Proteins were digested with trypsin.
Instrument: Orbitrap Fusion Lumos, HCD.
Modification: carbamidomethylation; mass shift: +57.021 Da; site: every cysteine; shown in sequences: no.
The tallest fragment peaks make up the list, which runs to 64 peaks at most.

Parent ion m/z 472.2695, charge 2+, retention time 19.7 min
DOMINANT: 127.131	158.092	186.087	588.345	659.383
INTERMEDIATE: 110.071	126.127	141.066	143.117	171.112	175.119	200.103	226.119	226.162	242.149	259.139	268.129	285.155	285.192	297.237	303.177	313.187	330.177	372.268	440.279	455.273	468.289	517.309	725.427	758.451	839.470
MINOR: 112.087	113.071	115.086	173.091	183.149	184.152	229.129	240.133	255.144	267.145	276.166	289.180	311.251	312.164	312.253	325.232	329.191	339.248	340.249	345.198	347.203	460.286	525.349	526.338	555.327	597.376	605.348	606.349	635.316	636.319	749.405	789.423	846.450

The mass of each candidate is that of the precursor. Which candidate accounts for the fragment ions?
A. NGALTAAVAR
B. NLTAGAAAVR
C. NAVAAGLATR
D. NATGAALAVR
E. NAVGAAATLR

Best fit: C

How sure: 99%
Ion assignments:
- y7, 659.383
- a2, 158.092
- b2, 186.087
- y6, 588.345
- y1, 175.119
- y8, 758.451
- b3, 285.155
- y5, 517.309
- y2-NH3, 259.139
- y3-NH3, 330.177
- AVA internal, 242.149
- b3-NH3, 268.129
- AVAA internal, 313.187
- AV-CO internal, 143.117
- AV internal, 171.112
- AAG internal, 200.103
- y3, 347.203
- b3-H2O, 267.145
- y3-H2O, 329.191
- imm. R-NH3, 112.087
- AT internal, 173.091
- y4, 460.286
- y2, 276.166